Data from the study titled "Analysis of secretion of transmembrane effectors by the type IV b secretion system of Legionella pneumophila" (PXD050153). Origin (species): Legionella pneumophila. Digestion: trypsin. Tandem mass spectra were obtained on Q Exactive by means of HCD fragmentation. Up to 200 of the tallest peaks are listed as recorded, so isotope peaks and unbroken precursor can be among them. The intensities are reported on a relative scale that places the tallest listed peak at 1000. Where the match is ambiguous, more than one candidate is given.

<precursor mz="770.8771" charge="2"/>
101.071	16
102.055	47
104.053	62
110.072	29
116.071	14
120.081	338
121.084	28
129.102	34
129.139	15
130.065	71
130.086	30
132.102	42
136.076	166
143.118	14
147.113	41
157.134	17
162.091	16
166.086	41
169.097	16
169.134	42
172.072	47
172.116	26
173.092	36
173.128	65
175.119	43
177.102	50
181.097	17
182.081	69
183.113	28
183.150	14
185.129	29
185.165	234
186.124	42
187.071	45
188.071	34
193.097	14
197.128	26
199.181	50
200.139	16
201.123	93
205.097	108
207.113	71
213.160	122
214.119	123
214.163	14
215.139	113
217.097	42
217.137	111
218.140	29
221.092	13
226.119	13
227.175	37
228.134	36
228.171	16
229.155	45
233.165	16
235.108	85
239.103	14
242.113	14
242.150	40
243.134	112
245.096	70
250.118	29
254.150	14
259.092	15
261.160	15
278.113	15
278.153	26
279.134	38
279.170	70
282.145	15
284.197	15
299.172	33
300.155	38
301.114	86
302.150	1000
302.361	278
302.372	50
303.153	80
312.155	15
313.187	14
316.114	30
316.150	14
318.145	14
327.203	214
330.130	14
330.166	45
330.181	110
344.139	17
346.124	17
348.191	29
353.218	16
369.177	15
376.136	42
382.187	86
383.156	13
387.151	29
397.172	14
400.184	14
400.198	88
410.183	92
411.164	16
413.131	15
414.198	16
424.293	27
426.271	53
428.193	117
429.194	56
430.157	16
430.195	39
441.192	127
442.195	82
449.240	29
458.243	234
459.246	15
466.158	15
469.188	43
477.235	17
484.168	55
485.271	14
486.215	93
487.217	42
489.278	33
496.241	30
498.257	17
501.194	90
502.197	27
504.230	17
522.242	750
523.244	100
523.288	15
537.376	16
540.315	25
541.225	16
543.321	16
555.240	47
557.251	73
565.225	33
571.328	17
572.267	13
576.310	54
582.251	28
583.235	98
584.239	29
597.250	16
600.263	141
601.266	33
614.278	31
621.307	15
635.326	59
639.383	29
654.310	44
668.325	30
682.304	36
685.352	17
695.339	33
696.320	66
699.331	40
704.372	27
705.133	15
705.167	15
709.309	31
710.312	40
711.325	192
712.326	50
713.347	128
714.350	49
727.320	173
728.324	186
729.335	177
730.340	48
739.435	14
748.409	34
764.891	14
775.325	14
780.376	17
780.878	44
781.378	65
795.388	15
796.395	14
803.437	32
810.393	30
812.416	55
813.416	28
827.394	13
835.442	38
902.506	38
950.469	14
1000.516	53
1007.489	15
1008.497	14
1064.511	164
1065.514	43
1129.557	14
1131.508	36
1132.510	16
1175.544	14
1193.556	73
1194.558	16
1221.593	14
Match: FSLEGGDSLIPM(+15.99)MK
Confidence: 0.50
Other contenders: FSLEGGDSLIPMM(+15.99)K (prob. 0.50)
Observed mass: 1539.740 Da
Peak identities for the leading candidate: y1 147.113 | y2 278.153 | y4 522.242 | y5 635.326 | y6 748.409 | y7 835.442 | y8 950.469 | y9 1007.489 | y10 1064.511 | y11 1193.556 | b2 235.108 | b3 348.191 | b4 477.235 | y1-H2O 129.102 | y1-NH3 130.086 | y4-CH4SO 458.243 | y4-H2O 504.230 | y5-CH4SO 571.328 | y10-CH4SO 1000.516 | y11-CH4SO 1129.557 | y11-H2O 1175.544 | b2-H2O 217.097 | b3-H2O 330.181 | b8-H2O 775.325 | a2 207.113 | a4 449.240 | int LEG-H2O 282.145 | int LEG 300.155 | int SLE-H2O 312.155 | int DSL 316.150 | int SLE 330.166 | int PM(+15.99)M 376.136 | imm(E) 102.055 | imm(M) 104.053 | imm(F) 120.081 | imm(F)+i 121.084 | y4-CH4SO+i 459.246 | y4+i 523.244 | y9+i 1008.497 | y10+i 1065.514 | y11+i 1194.558